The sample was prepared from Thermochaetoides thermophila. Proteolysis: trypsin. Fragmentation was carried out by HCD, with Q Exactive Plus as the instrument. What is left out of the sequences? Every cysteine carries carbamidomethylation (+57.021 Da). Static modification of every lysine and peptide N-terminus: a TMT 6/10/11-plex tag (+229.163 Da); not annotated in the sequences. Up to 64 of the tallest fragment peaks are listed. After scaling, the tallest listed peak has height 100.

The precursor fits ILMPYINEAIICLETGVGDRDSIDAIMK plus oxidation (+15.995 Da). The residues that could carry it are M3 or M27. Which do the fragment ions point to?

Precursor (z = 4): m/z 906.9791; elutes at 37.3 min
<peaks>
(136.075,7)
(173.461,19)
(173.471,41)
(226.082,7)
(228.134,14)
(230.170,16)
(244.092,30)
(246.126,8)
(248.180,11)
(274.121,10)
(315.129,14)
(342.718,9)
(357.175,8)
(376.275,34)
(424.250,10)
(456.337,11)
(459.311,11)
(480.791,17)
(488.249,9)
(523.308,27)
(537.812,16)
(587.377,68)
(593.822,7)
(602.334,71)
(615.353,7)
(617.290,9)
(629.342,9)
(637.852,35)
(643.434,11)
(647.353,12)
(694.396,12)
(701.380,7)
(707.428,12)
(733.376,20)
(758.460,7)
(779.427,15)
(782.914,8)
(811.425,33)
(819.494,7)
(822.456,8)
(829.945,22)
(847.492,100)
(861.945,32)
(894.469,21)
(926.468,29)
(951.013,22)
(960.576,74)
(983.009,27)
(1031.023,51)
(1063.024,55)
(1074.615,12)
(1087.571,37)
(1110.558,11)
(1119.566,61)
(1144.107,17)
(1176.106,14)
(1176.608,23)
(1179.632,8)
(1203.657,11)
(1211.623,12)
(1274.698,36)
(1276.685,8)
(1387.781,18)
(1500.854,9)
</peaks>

A modification at M27 accounts for b3 at 587.377, b5 at 847.492 and b6 at 960.576, whereas one at M3 does not. M27 is the modified position, so the peptide reads ILMPYINEAIICLETGVGDRDSIDAIM[Oxidation]K.

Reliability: 99%
Assigned peaks: b5 847.492, b6 960.576, b3 587.377, y18++ 1119.566, y17++ 1063.024, y17-CH4SO++ 1031.023, y18-CH4SO++ 1087.571, b9 1274.698, y1 376.275, y13++ 811.425, y14++ 861.945, internal NE 244.092, y15++ 926.468, y2 523.308, y16++ 983.009, y19++ M+1 1176.608, y14-CH4SO++ 829.945, y16-CH4SO++ 951.013, y15-CH4SO++ 894.469, y11++ 733.376, b10 1387.781, y19-CH4SO++ 1144.107, whole tag 230.170, y13-CH4SO++ 779.427, internal IN 228.134, internal NEA 315.129, y19++ 1176.106, y9++ 647.353, y4 707.428, b7 1074.615, y20++ 1211.623, y2-CH4SO 459.311, b8 1203.657, y4-CH4SO 643.434, y18-H2O++ 1110.558, b2 456.337, internal IC 274.121, internal PYIN 488.249, b11 1500.854, internal PYINE 617.290, y12++ 782.914, internal INE 357.175, internal IC-CO 246.126, y5 822.456, y20-CH4SO++ 1179.632, y11-CH4SO++ 701.380, y5-CH4SO 758.460, imm. Y 136.075, a5 819.494, internal NE-H2O 226.082, y9-CH4SO++ 615.353